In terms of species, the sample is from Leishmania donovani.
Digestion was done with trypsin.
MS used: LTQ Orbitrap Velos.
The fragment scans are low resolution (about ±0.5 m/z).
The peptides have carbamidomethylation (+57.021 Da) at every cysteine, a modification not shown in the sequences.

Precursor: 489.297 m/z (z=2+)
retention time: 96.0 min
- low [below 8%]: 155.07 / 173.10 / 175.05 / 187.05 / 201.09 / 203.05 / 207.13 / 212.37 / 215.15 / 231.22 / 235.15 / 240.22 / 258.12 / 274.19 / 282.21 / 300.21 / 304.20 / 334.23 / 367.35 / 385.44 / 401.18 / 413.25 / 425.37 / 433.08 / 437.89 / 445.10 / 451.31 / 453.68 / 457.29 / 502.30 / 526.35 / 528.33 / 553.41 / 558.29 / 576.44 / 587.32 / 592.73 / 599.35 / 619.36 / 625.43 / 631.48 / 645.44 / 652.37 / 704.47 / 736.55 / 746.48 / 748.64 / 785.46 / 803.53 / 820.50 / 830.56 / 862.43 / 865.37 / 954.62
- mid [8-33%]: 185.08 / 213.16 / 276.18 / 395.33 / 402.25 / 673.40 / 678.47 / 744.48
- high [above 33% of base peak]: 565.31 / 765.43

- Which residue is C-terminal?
  R = arginine.

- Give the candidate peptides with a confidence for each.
  LVSLYQVR
P(correct): 99%

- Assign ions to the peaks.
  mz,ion
175.05,y1+ +R
274.19,y2+ +V
402.25,y3+ +Q
565.31,y4+ +Y
678.47,y5+ +L
765.43,y6+ +S
213.16,b2+ +LV
300.21,b3+ +S
413.25,b4+ +L
704.47,b6+ +YQ
803.53,b7+ +V
282.21,b3-H2O+
395.33,b4-H2O+
558.29,b5-H2O+
785.46,b7-H2O+
185.08,a2+

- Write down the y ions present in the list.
  y1, y2, y3, y4, y5 and y6.